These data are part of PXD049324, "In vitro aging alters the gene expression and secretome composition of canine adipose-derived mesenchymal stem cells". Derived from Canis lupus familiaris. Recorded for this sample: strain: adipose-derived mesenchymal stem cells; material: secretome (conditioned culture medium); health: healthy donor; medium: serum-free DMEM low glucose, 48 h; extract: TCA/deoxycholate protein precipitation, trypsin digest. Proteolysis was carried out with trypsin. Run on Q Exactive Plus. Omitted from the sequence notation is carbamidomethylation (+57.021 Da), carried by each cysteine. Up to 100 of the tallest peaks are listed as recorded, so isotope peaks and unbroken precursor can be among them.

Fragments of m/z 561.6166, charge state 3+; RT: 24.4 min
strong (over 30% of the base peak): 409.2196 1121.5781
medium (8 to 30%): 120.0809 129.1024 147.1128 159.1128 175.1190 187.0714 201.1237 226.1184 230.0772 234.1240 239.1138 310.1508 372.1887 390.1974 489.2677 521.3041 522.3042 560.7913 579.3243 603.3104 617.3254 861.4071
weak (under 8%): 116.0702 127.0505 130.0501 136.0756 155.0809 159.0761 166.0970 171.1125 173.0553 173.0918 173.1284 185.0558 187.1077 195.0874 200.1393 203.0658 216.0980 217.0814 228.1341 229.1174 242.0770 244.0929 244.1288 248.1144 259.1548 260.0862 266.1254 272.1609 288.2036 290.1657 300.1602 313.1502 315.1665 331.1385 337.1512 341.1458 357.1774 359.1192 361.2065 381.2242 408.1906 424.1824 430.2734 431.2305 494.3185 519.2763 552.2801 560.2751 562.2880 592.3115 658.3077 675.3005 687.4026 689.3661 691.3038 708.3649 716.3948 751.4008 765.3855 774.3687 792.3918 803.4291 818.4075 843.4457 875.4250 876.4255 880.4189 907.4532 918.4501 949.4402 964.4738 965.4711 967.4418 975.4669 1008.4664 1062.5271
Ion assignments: 129.1024 y1-H2O, 147.1128 y1, 239.1138 b2, 242.0770 int GDS-H2O, 244.0929 int GEG, 244.1288 y2-NH3, 260.0862 int GDS, 272.1609 int TAV, 290.1657 b6 2+, 300.1602 y5-H2O 2+, 310.1508 b3, 315.1665 int SVQ, 357.1774 int QVE, 359.1192 int GEGD, 372.1887 y3-H2O, 381.2242 a4, 390.1974 y3, 409.2196 b4, 489.2677 y4, 579.3243 b6, 617.3254 y5, 708.3649 b7, 716.3948 y6, 765.3855 b8, 803.4291 y7, 880.4189 b9, 918.4501 y8, 949.4402 b10-H2O, 967.4418 b10, 975.4669 y9
Proposed sequence: HTAVLGEGDSVQVENK
Reliability: confident, 99%
Also possible: none in contention
Elemental formula: C70H115N21O27 | Theoretical neutral mass: 1681.8271 Da | Precursor mass error: +0.5 ppm | Cleavages seen: 12 of 15 | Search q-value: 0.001 | Protein match: Pirin (PIR, A0A8C0YXE9) | Species: Canis lupus | Measured neutral mass: 1681.828 Da | Specificity: one end was not made by the enzyme | Order not shown by the fragments: H1-T2, L5-G6, E14-N15